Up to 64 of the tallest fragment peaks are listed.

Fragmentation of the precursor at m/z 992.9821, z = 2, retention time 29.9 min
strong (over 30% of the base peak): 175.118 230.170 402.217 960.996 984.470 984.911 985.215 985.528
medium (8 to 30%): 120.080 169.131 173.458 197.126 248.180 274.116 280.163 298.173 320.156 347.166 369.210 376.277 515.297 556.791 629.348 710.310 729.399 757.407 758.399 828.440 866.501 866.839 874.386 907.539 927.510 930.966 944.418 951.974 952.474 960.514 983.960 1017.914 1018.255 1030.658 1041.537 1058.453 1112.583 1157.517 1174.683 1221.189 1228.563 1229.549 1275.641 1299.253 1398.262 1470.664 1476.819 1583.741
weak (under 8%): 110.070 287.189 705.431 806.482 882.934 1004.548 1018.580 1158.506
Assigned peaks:
175.118  y1
347.166  y3
710.310  y6
944.418  y8
1058.453  y9
1157.517  y10
1228.563  y11
1470.664  y13
1583.741  y14
287.189  b1
402.217  b2
515.297  b3
629.348  b4
757.407  b5
828.440  b6
927.510  b7
1041.537  b8
1112.583  b9
1275.641  b10
983.960  prec-18^2
984.470  prec-17^2
120.080  Imm-F
230.170  cleaved tag
Matches:
#1 [+229.1629]-GDLNQAVNAYFSEGDR - high, 99%
Calculated monoisotopic mass: 1983.9489 Da
Share of listed intensity explained: 41%
Measured neutral mass: 1983.950 Da

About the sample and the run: The sample was sourced from Arabidopsis thaliana. Experimental condition: material: seedling. Digestion was done with trypsin. For these measurements the instrument was Q Exactive and fragmentation was done by HCD.